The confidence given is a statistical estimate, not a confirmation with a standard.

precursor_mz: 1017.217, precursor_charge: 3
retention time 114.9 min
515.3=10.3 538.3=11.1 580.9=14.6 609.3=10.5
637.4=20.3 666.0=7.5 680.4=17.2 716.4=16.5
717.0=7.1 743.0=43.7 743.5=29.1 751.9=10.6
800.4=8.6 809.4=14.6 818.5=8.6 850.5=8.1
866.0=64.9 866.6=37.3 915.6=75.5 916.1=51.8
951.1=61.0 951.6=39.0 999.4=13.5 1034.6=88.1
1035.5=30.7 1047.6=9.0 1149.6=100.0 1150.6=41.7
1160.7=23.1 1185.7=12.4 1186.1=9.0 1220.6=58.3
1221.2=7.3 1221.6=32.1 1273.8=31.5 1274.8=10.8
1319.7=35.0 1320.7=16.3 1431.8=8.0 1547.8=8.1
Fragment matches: y4 (538.3); y5 (609.3); y6 (680.4); y8 (850.5); y10 (1034.6); y11 (1149.6); y12 (1220.6); y13 (1319.7); y14 2+ (717.0); y15 (1547.8); b5 (818.5); b8 (1047.6); b9 (1160.7); b9 2+ (580.9); b10 (1273.8); b10 2+ (637.4); b11 2+ (666.0); b12 (1431.8); b13 2+ (751.9); b14 2+ (809.4); b15 2+ (866.0); b16 2+ (915.6); b17 2+ (951.1); b22 2+ (1185.7); b23 2+ (1221.2); b2-H2O (515.3); b5-H2O or b14-H2O 2+ (800.4); y10 iso1 (1035.5); y11 iso1 (1150.6); b10 iso1 (1274.8); y13 iso1 (1320.7)
Assignment: (tmtpro)-EVTAIASALLGTADIVADPSGLAADFTR
Match confidence: very strong
Calculated mass: 3048.6304 Da
Backbone bonds with an ion: 16 of 27
Protein's organism: Streptomyces formicae

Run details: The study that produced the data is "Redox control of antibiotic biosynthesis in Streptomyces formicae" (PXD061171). Derived from Streptomyces formicae. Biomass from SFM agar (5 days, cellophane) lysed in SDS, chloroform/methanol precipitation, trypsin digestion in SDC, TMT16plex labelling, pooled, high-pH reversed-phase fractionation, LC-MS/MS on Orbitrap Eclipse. Conditions of this sample: material: whole-cell biomass; medium: SFM agar; time: 5 days growth. For digestion, trypsin was used. Precursors were fragmented using CID; instrument: Orbitrap Eclipse. MS2 resolution: low (0.5 m/z tolerance).